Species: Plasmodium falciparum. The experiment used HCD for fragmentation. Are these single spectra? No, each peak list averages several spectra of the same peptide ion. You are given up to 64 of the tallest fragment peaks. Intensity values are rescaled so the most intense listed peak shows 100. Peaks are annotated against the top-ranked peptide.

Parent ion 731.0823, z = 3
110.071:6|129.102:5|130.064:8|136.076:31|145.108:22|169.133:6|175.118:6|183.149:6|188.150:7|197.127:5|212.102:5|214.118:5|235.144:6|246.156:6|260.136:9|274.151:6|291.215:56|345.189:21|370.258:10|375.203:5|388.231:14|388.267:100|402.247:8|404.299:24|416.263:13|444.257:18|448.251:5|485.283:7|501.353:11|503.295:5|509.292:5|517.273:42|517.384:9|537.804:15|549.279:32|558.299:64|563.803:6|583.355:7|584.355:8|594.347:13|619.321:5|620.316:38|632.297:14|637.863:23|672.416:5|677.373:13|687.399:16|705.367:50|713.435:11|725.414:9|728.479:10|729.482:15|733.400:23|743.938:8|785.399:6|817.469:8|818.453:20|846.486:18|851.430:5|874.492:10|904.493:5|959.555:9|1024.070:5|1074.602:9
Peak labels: 145.108 tag ion; 175.118 y1; 214.118 int VN; 246.156 a1; 274.151 b1; 345.189 b2; 375.203 int NFL; 388.231 y3; 416.263 a3; 444.257 b3; 509.292 y7^2; 517.273 y4; 537.804 y8^2; 558.299 b4; 594.347 y9^2; 632.297 y5; 637.863 y10^2; 677.373 a5; 687.399 y11^2; 705.367 b5; 743.938 y12^2; 817.469 y13^2; 818.453 b6; 874.492 y14^2; 904.493 y6; 959.555 y16^2; 1074.602 y8
Best match: (+144.10)-EAVNFLVSLGLK(+144.10)DEVNR 99%
Modified residues: an iTRAQ 4-plex tag on the N-terminus and an iTRAQ 4-plex tag on K12; Formula: C92[13C]6H163N25[15N]2O29; Intensity explained: 45%; Bonds covered: 15 of 16; Residues the ladder does not order: V15-N16